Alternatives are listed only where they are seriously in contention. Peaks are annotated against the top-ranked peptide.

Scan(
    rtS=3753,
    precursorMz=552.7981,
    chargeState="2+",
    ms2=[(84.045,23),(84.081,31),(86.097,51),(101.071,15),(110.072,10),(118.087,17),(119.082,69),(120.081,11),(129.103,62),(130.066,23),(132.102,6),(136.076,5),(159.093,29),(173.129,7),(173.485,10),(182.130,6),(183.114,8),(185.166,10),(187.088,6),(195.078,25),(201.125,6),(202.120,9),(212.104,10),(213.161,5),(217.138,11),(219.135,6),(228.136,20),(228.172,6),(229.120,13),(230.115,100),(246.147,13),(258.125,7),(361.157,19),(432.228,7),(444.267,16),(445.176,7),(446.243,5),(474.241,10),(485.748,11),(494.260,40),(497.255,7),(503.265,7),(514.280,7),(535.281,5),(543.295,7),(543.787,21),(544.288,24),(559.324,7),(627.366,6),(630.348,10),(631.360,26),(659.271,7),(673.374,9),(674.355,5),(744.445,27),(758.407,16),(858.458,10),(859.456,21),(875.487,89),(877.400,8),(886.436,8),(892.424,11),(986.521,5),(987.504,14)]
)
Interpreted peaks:
m/z 118.087: y1 +V
m/z 246.147: y2 +Q
m/z 432.228: y3 +W
m/z 503.265: y4 +A
m/z 631.360: y5 +K
m/z 744.445: y6 +I
m/z 875.487: y7 +M
m/z 230.115: b2 +TQ
m/z 361.157: b3 +M
m/z 474.241: b4 +I
m/z 673.374: b6 +KA
m/z 859.456: b7 +W
m/z 494.260: b8++ +Q
m/z 228.136: y2-H2O
m/z 229.120: y2-NH3
m/z 858.458: y7-NH3
m/z 986.521: y8-NH3
m/z 212.104: b2-H2O
m/z 485.748: b8-NH3++
m/z 202.120: a2
m/z 446.243: a4
m/z 544.288: parent-NH3++
m/z 258.125: internal-AW
m/z 444.267: internal-MIKA
m/z 514.280: internal-KAWQ
m/z 84.045: imm Q-NH3
m/z 84.081: imm K-NH3
m/z 86.097: imm L/I
m/z 101.071: imm Q
m/z 159.093: imm W
Ranked matches:
- TQMIKAWQV (confident)
Modified residues: none
Chemical formula: C50H81N13O13S
Calculated monoisotopic mass: 1103.5798 Da
Share of listed intensity explained: 61%
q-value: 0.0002
Species: Homo sapiens
Measured neutral mass: 1103.582 Da

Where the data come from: Taxonomy: Homo sapiens. Experimental condition: run type: fraction series; strain: SK-N-MC expressing HLA-A*02:01; material: cells; health: Ewing sarcoma; treatment: interferon gamma; dose: 100 IU/mL; time: 24 h; extract: HLA class I peptides (bb7.2 immunoprecipitation); fraction: 2. Protease: none. The mass spectrometer used was Orbitrap Fusion, with HCD as the fragmentation method.